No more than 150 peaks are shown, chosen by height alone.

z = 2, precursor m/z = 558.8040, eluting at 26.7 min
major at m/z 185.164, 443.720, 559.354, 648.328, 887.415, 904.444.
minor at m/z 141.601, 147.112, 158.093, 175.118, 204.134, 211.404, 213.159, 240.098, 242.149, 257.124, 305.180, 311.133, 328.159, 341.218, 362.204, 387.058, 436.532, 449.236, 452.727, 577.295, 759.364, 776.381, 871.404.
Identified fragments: 147.112 y1, 185.164 a2, 204.134 y2, 213.159 b2, 242.149 int IQ, 257.124 int QQ, 305.180 y3, 328.159 int QQA, 341.218 b3, 362.204 y4, 443.720 y9-18^2+, 449.236 y5, 452.727 y9^2+, 577.295 y6, 648.328 y7, 759.364 y8-17, 776.381 y8, 887.415 y9-17, 904.444 y9
Proposed sequence: VIQQAQSGTGK - confident, 99%
Modified residues: none | Monoisotopic mass: 1115.5935 Da | Intensity explained: 57% | Bonds covered: 9 of 10 | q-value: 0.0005 | Measured neutral mass: 1115.593 Da | Specificity: one end was not made by the enzyme

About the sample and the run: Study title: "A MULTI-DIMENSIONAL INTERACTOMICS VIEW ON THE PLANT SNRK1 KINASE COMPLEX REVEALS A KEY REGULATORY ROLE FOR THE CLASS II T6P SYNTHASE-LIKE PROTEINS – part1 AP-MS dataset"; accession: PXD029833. The origin of the sample is Arabidopsis thaliana. Proteins were proteolysed with trypsin.